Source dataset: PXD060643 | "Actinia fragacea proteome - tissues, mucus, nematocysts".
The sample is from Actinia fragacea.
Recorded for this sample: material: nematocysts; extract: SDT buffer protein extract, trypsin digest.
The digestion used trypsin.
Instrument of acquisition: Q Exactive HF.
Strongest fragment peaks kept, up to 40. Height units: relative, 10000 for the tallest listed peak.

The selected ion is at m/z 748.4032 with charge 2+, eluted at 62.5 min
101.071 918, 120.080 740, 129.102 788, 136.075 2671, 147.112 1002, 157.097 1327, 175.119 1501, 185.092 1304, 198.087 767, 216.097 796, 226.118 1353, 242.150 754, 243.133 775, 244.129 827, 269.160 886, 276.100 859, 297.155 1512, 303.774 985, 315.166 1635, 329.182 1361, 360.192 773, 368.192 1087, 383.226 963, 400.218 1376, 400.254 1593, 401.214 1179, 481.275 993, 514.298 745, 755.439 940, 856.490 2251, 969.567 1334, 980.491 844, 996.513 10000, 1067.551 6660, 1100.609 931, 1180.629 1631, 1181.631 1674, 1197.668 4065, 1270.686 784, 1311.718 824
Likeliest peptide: SPNPMLTLQLPER (99%)
Theoretical neutral mass: 1494.7864 Da
Protein: mRNA export factor-like (LOC116305742, A0A6P8J1A6)
Residues: 167-179
Neutral mass: 1494.792 Da
Residues whose order the peaks leave open: S1-P2, L8-Q9, P11-E12
Matched peaks: 1197.668 is y(10), 856.490 is y(7), 1181.631 is y(10)-17 M+1, 1180.629 is y(10)-17, 175.119 is y(1), 969.567 is y(8), 157.097 is a(2), 185.092 is b(2), 401.214 is y(3), 755.439 is y(6), 1100.609 is y(9), 101.071 is immonium Q, 1311.718 is y(11), 514.298 is y(4)